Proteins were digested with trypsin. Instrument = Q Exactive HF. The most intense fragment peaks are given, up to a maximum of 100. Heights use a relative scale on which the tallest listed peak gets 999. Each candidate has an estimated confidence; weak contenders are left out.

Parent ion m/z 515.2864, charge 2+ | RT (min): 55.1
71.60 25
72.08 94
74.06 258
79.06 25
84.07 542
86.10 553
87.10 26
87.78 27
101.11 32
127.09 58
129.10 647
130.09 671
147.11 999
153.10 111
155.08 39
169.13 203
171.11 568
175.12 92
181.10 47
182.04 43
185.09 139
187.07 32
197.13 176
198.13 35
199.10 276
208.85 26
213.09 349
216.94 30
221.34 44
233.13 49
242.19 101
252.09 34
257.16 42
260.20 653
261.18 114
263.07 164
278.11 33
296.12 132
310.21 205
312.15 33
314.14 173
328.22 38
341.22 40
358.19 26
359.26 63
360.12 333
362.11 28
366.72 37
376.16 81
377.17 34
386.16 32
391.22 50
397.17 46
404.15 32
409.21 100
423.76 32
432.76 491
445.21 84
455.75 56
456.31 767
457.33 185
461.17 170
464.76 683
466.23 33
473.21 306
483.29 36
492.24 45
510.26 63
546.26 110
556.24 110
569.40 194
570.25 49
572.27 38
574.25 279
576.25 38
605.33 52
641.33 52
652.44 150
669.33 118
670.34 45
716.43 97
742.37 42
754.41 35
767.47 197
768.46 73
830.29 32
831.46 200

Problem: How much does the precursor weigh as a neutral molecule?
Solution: Applying (m/z − 1.00728) × 2 yields 1028.558 Da.

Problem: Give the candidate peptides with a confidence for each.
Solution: TPDM[+15.9949]LPVLK
Reliability: confident

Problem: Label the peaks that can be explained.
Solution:
147.11: y1
260.20: y2
359.26: y3
456.31: y4
569.40: y5
716.43: y6
831.46: y7
464.76: y8²⁺
314.14: b3
461.17: b4
574.25: b5
129.10: y1-H2O
130.09: y1-NH3
242.19: y2-H2O
652.44: y6-CH4SO
767.47: y7-CH4SO
432.76: y8-CH4SO²⁺
455.75: y8-H2O²⁺
181.10: b2-H2O
296.12: b3-H2O
397.17: b4-CH4SO
510.26: b5-CH4SO
556.24: b5-H2O
74.06: a1
171.11: a2
546.26: a5
483.29: p-CH4SO²⁺
169.13: internal PV-CO
197.13: internal PV
263.07: internal DM[+15.9949]
310.21: internal LPV
360.12: internal PDM[+15.9949]
376.16: internal DM[+15.9949]L
473.21: internal PDM[+15.9949]L
669.33: internal PDM[+15.9949]LPV
72.08: Imm-V
86.10: Imm-L/I
101.11: Imm-K
87.10: Imm-L/I 13C